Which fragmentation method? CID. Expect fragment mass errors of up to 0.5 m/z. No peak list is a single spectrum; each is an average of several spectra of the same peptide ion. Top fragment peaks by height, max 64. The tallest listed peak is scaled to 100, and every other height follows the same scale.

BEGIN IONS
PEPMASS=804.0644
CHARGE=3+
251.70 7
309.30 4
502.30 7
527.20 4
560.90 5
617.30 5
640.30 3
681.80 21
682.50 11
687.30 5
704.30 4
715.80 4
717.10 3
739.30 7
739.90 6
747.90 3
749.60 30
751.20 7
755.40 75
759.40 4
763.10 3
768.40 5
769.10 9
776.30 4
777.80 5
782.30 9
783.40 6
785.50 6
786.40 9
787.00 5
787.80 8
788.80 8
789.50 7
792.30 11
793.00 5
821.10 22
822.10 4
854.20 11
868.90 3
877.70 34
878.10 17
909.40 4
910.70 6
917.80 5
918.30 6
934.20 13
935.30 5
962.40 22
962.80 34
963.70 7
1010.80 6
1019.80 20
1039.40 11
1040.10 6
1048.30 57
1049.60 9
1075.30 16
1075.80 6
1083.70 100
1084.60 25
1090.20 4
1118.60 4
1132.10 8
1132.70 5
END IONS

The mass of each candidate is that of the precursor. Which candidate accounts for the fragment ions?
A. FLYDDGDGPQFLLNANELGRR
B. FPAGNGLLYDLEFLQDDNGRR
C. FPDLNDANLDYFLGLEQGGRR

Answer: B, FPAGNGLLYDLEFLQDDNGRR. Count the b and y ions that match: 5 for A, 16 for B and 4 for C.

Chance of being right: 99%
Fragment ions: 502.30 -> y4 | 617.30 -> y5 | 681.80 -> y11++ | 739.30 -> y12++ | 821.10 -> y13++ | 877.70 -> y14++ | 934.20 -> y15++ | 962.80 -> y16++ | 1019.80 -> y17++ | 1048.30 -> y18++ | 1083.70 -> y19++ | 1132.10 -> y20++ | 755.40 -> y20+++ | 1118.60 -> b20++ | 527.20 -> b6-NH3 | 640.30 -> b7-NH3 | 1039.40 -> y18-H2O++ or y18-NH3++